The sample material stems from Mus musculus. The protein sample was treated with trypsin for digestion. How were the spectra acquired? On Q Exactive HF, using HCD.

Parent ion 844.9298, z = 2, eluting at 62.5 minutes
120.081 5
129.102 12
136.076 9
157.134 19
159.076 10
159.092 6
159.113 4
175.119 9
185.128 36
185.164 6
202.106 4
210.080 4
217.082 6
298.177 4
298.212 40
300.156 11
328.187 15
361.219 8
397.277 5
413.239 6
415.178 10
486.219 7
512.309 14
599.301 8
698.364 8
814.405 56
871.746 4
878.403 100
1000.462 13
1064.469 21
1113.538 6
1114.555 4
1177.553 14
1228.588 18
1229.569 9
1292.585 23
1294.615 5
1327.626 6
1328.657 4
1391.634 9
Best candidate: AILVDLE[+57.0215]PGTM[+15.9949]DSVR
Estimated confidence: tentative
Other possibilities: AILVDLE[+57.0215]P[+15.9949]GTMDSVR, doubtful
Peak annotations, taking the likeliest candidate: 175.12: y1 | 361.22: y3 | 878.40: y8 | 1064.47: y9 | 1177.55: y10 | 1292.59: y11 | 1391.63: y12 | 185.13: b2 | 298.21: b3 | 397.28: b4 | 512.31: b5 | 814.41: y8-CH4SO | 1228.59: y11-CH4SO | 157.13: a2 | 159.08: internal-GT | 300.16: internal-LE[+57.0215] | 328.19: internal-LVD